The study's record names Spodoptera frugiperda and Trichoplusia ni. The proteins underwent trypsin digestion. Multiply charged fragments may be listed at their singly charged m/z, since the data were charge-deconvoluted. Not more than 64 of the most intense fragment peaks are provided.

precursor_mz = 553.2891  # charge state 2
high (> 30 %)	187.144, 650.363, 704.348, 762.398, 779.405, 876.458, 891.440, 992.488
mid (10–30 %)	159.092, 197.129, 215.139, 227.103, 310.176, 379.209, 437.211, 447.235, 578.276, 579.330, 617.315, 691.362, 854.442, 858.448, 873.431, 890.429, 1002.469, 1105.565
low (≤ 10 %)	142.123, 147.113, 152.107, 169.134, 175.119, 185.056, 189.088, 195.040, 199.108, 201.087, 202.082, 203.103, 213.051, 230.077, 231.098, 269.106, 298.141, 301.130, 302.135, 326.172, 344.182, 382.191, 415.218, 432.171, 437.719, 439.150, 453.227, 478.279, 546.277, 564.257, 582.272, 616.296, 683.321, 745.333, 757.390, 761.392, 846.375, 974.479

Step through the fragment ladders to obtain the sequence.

The precursor at m/z 553.2891, charge 2+, has a neutral mass of 1104.564 Da.

Start at 19.018 (water plus a proton) and follow the y series from the C-terminus:
y1 147.113: +128.095 = K
y2 310.176: +163.063 = Y
y3 447.235: +137.059 = H
y4 578.276: +131.041 = M
y5 691.362: +113.086 = L/I
y6 762.398: +71.036 = A
y7 891.440: +129.042 = E
y8 992.488: +101.048 = T
MH+ exceeds the last y ion by 113.08, corresponding to L/I

In the b series, reading runs from the N-terminus and begins at a proton (1.007):
b2 215.139: +214.132 = perhaps L/I + T (order unknown)
b3 344.182: +129.043 = E
b4 415.218: +71.036 = A

The matched peptide is LTEALMHYK, calculated mass 1104.564 Da. Note that the steps do not separate L from I.

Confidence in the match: 99%
Labelled peaks: y7 at 891.440 | y8 at 992.488 | y6 at 762.398 | a2 at 187.144 | y3 at 447.235 | y5 at 691.362 | y4 at 578.276 | b2 at 215.139 | b2-H2O at 197.129 | y7-H2O at 873.431 | y2 at 310.176 | precursor at 1105.565 | b3-H2O at 326.172 | TE internal at 231.098 | TEA internal at 302.135 | TE-CO internal at 203.103 | HY internal at 301.130 | b4 at 415.218 | ALMH internal at 453.227 | MHY internal at 432.171 | LMH internal at 382.191 | MH internal at 269.106 | y1 at 147.113 | y8-H2O at 974.479 | b3 at 344.182 | EA internal at 201.087